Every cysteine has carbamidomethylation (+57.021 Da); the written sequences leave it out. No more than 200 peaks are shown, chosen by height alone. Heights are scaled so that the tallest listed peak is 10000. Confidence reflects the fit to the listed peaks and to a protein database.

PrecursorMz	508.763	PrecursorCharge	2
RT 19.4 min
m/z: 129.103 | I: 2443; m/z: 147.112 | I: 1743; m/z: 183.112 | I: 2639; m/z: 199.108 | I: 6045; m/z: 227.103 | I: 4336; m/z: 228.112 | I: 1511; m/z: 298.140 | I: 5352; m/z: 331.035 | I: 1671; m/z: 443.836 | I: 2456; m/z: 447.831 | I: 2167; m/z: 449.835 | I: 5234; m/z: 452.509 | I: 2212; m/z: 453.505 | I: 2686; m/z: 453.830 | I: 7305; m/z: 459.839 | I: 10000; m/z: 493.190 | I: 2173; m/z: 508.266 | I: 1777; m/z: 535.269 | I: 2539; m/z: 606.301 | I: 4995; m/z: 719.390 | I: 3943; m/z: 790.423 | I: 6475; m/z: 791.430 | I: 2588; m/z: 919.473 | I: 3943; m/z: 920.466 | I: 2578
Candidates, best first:
1. PEAIALCSR (prob. 99%)
PTMs: only the fixed ones | Theoretical neutral mass: 1015.5121 Da | Matched intensity: 45% | Bond coverage: 5 of 8 | Protein: Glycogen synthase kinase-3 beta (GSK3B, P49841) | Residues whose order the peaks leave open: L6-R9
Identified fragments: 790.423 = y7 | 199.108 = a2 | 298.140 = b3 | 606.301 = y5 | 227.103 = b2 | 719.390 = y6 | 919.473 = y8 | 791.430 = y7 M+1 | 535.269 = y4

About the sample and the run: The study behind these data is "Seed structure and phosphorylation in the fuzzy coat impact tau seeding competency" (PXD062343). The sample analysed here came from Homo sapiens. The study asks how tau filament core structure and phosphorylation of the disordered fuzzy coat affect tau seeding in primary neurons and mice. For the proteomics part, tau was phosphorylated in vitro with single kinases (CK1 delta, GSK3 beta, SAPK4) or a combination of all three. Excised gel bands were analysed by LC-MS/MS to map phosphorylation sites against untreated tau, with one run per treatment. Conditions of this sample: treatment: GSK3 beta kinase. Protease: trypsin. Data were collected with HCD fragmentation on Orbitrap Exploris 480.